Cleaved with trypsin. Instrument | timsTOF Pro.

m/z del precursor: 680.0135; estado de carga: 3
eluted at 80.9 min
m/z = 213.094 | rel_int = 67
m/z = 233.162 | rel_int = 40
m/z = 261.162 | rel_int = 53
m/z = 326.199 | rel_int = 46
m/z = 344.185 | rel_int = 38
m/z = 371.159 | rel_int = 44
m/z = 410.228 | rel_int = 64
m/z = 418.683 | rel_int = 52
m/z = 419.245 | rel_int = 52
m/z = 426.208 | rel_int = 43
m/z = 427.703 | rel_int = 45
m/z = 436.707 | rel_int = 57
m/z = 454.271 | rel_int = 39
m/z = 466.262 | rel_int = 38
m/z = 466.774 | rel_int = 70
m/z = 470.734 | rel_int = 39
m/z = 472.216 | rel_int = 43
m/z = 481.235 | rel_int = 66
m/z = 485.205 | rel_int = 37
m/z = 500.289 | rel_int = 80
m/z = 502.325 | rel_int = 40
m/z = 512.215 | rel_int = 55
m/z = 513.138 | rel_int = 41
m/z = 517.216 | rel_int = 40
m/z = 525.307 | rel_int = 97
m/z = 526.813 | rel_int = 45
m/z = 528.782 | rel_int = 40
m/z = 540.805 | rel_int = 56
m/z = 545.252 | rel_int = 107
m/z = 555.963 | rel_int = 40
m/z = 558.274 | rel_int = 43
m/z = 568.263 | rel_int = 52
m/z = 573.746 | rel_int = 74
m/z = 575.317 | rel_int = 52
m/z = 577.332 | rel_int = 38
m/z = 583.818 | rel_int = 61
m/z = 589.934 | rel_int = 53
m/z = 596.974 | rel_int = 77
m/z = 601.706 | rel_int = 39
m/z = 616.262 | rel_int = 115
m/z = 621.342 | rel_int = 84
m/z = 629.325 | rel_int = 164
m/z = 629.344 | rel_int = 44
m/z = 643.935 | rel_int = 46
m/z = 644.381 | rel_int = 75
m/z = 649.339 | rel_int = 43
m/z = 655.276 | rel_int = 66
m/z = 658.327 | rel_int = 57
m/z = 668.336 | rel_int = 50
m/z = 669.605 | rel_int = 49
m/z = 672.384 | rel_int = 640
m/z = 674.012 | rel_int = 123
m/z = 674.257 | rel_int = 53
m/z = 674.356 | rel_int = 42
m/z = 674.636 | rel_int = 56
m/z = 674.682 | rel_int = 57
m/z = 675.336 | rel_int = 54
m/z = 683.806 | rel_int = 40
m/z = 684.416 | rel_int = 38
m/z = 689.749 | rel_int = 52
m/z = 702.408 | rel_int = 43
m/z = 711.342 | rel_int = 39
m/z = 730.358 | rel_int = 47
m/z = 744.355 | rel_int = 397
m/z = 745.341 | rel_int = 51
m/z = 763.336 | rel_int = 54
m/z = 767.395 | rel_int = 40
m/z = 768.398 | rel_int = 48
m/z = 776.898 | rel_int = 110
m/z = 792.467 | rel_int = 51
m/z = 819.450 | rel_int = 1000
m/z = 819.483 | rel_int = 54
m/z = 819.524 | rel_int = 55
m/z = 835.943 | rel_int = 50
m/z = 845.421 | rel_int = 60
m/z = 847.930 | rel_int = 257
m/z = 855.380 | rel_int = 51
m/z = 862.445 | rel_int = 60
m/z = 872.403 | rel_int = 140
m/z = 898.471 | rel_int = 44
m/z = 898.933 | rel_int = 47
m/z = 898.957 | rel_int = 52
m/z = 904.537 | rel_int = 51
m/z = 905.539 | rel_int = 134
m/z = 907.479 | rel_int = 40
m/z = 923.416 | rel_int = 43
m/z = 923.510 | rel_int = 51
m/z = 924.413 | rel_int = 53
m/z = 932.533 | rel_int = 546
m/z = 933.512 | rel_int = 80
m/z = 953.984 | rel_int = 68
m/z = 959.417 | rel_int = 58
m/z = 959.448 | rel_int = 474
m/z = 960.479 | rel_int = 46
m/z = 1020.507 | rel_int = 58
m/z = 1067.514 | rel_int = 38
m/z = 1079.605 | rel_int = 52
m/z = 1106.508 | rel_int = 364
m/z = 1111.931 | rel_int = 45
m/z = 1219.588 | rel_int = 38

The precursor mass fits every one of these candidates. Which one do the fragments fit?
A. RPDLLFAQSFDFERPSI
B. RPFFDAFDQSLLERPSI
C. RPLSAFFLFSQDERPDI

Option C: RPLSAFFLFSQDERPDI. Count the b and y ions that match: 1 for A, 1 for B and 20 for C.

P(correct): 0.99
Peaks accounted for: 344.185 is y3 | 500.289 is y4 | 629.325 is y5 | 744.355 is y6 | 872.403 is y7 | 436.707 is y7^2+ | 959.448 is y8 | 1106.508 is y9 | 1219.588 is y10 | 454.271 is b4 | 525.307 is b5 | 672.384 is b6 | 819.450 is b7 | 410.228 is b7^2+ | 932.533 is b8 | 466.774 is b8^2+ | 1079.605 is b9 | 583.818 is b10^2+ | 847.930 is b14^2+ | 953.984 is b16^2+ | 855.380 is y7-NH3 | 427.703 is y7-H2O^2+ | 545.252 is y9-NH3^2+ | 675.336 is y11-NH3^2+ | 575.317 is b10-NH3^2+ | 904.537 is a8 | 674.012 is precursor-H2O^3+ | 233.162 is internal FL-CO | 261.162 is internal FL